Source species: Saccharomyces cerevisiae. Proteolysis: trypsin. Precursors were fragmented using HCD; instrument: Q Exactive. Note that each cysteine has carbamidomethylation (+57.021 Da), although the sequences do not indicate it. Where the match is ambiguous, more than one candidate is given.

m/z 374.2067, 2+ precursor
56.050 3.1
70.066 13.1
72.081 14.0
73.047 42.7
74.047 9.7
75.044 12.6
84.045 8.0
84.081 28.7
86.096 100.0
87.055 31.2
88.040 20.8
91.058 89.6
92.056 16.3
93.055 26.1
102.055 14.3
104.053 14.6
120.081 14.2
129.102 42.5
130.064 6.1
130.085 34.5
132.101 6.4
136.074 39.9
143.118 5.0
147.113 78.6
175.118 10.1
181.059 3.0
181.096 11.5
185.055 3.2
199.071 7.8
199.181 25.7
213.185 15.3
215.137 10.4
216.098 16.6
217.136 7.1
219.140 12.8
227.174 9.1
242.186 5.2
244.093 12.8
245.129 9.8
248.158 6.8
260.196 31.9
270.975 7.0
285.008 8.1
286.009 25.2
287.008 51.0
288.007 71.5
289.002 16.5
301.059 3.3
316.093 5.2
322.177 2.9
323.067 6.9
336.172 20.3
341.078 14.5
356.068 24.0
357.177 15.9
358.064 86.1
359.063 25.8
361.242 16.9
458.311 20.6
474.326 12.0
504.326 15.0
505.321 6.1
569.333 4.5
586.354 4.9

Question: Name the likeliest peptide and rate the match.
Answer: VAEGMIK 85%

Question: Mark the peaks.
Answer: 86.096 = immonium L/I | 147.113 = y1+ | 129.102 = y1-H2O+ | 130.085 = y1-NH3+ | 260.196 = y2+ | 84.081 = immonium K-NH3 | 357.177 = b4+ | 104.053 = immonium M | 102.055 = immonium E | 72.081 = immonium V | 84.045 = immonium E-H2O | 242.186 = y2-H2O+ | 143.118 = a2+

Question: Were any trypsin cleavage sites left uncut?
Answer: None were missed.

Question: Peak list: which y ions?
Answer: y1 and y2.